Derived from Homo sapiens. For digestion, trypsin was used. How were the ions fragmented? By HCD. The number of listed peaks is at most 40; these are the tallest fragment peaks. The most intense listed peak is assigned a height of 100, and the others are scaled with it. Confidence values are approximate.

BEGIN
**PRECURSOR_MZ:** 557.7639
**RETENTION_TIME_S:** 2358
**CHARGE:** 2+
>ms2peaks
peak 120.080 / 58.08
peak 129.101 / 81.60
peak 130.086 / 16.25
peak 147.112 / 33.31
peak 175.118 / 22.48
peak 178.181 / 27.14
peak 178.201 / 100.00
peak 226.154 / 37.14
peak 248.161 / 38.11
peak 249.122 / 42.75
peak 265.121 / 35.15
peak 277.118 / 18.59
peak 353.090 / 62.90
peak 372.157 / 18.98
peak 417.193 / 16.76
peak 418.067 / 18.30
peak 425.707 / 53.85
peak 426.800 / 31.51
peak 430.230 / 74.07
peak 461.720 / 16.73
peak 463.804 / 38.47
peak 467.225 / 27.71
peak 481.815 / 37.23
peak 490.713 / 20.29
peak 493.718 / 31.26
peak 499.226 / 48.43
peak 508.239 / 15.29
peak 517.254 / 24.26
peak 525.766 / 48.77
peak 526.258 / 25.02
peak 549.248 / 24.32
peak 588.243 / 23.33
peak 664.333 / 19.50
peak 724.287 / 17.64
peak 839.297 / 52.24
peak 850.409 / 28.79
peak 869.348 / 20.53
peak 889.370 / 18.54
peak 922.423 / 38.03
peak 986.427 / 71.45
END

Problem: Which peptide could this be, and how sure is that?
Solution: KPDVSHGEM(ox)V (99%)

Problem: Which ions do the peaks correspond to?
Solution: 986.427 = y9; 425.707 = b8²⁺; 525.766 = p-CH4SO²⁺; 499.226 = b9²⁺; 922.423 = y9-CH4SO; 226.154 = b2; 265.121 = y2; 493.718 = y9²⁺; 850.409 = b8; 549.248 = p-NH3²⁺; 588.243 = y5; 490.713 = b9-NH3²⁺; 664.333 = b6; 889.370 = y8; 417.193 = b8-NH3²⁺; 461.720 = y9-CH4SO²⁺